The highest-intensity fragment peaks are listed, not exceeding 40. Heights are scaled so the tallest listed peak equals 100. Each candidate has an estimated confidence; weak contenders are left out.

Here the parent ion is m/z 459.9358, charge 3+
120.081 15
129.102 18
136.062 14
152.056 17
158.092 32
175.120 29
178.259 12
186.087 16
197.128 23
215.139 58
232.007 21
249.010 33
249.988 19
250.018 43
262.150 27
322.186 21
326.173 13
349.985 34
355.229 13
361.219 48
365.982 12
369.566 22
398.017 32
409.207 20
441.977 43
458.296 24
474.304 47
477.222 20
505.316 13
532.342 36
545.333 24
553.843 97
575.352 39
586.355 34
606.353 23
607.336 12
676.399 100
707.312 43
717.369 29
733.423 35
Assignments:
y1 +R: 175.120
y8++: 505.316
y9++ +P: 553.843
y9+++: 369.566
y1-NH3: 158.092
y9-NH3++: 545.333
Interpretation: GDVPTK(+43.01)RPPVLR, probability 35%
Observed mass: 1376.786 Da

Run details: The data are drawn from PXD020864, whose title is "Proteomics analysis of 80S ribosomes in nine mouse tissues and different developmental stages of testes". Taxon: Mus musculus. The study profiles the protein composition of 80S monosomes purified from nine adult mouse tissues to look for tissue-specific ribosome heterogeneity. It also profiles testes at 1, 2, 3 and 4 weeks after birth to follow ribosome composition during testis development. The sample: material: liver; time: adult; extract: 80S ribosome (monosome) proteins. Protease for the digest: trypsin. Note that the data were acquired on Orbitrap Fusion Lumos with HCD fragmentation.